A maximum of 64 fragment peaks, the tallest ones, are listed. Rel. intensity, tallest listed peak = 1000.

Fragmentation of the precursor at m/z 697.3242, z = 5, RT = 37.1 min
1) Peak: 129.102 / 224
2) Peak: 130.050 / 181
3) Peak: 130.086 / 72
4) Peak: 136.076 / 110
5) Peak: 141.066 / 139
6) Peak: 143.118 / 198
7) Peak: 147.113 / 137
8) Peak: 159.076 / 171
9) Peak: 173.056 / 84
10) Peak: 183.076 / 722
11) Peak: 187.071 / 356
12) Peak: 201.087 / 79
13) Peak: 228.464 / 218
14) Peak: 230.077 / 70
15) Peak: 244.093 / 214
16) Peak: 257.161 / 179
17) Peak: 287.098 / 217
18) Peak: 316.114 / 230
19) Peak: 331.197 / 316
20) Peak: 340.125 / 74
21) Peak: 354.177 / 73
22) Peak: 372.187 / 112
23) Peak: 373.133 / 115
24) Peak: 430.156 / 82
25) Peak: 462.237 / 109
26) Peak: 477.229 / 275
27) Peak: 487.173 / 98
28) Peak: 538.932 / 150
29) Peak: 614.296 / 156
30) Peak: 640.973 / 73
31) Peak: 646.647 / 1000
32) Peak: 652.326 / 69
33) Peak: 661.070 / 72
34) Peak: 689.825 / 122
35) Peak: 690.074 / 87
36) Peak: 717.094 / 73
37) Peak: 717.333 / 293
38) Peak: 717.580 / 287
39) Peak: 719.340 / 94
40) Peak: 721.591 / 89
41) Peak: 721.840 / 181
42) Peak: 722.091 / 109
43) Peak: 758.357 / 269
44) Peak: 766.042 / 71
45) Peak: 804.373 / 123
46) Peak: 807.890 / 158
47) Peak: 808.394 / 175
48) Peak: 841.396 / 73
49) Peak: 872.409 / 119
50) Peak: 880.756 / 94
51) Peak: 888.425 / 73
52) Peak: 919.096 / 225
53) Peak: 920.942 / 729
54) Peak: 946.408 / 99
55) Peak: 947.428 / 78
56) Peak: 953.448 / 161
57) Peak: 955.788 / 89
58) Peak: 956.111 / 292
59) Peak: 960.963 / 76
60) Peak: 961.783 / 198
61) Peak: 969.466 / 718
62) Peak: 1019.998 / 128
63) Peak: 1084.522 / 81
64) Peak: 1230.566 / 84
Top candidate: (+42.01)-SADGGGIQDTQDKETPPEVPDRGHPHQEMPSK
Match confidence: firm
Elemental formula: C144H224N44O55S | Calculated monoisotopic mass: 3481.5804 Da | Precursor mass error: +1.2 ppm | Source protein: Transcriptional repressor RHIT (ZNF205, O95201) | Organism: Homo sapiens | Residues whose order the peaks leave open: T10-D12, P20-D21, R22-H24, P25-H26, Q27-E28, P30-S31
Ions assigned: y1-H2O 129.102, b1 130.050, y1-NH3 130.086, y1 147.113, internal AD-CO 159.076, internal DG 173.056, b2-H2O 183.076, internal AD 187.071, b2 201.087, internal DGG 230.077, internal QD 244.093, internal DGGG 287.098, b3 316.114, y3 331.197, internal QDK 372.187, b4 373.133, b5 430.156, y4 462.237, y8(2+) 477.229, b6 487.173, y14(3+) 538.932, y16(3+) 614.296, y17(3+) 646.647, y11(2+) 652.326, y6 719.340, y13(2+) 758.357, y20(3+) 766.042, y14(2+) 807.890, y14(2+)+i 808.394, y15(2+) 872.409, y23(3+) 880.756, y24(3+) 919.096, y16(2+) 920.942, y8 953.448, y17-NH3(2+) 960.963, y25(3+) 961.783, y17(2+) 969.466, y18(2+) 1019.998, y19(2+) 1084.522

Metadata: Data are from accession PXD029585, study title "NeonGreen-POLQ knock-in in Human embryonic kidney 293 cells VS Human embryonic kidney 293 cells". The specimen is from Homo sapiens. Sample conditions: strain: HEK-293T; material: nuclear extract; extract: mNeonGreen-Trap immunoprecipitation. The protein sample was treated with trypsin for digestion. MS instrument: Orbitrap Exploris 480 | fragmentation: HCD.